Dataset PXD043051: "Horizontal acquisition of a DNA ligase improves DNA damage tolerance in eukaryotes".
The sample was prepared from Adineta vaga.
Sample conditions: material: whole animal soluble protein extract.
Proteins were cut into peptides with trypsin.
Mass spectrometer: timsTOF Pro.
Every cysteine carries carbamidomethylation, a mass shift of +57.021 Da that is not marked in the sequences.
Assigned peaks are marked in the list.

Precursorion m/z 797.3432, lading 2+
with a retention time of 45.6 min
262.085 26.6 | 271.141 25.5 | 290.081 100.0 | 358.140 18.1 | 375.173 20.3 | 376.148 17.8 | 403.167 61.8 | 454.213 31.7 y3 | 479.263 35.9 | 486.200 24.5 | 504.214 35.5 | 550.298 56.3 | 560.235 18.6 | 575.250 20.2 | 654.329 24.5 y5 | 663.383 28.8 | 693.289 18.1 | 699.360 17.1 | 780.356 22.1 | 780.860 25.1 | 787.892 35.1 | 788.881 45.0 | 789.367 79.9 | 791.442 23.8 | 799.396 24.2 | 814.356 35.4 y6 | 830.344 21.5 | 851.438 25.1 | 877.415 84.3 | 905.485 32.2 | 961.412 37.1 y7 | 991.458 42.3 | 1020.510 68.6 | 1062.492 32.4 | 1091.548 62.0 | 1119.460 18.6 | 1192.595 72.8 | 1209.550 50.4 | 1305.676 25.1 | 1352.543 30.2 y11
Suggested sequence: LQGSSCFCTVCFK
Certainty: probable
Runners-up: nothing close
Elemental formula: C67H104N18O21S3 | Neutral mass: 1592.672 Da
Probable second peptide in the scan: CEITADNQLAQGFK (2+), giving 290.081 is b2; 403.167 is b3; 479.263 is y4; 504.214 is b4; 550.298 is y5; 575.250 is b5; 663.383 is y6; 791.442 is y7; 905.485 is y8; 1020.510 is y9; 1091.548 is y10; 1192.595 is y11; 1305.676 is y12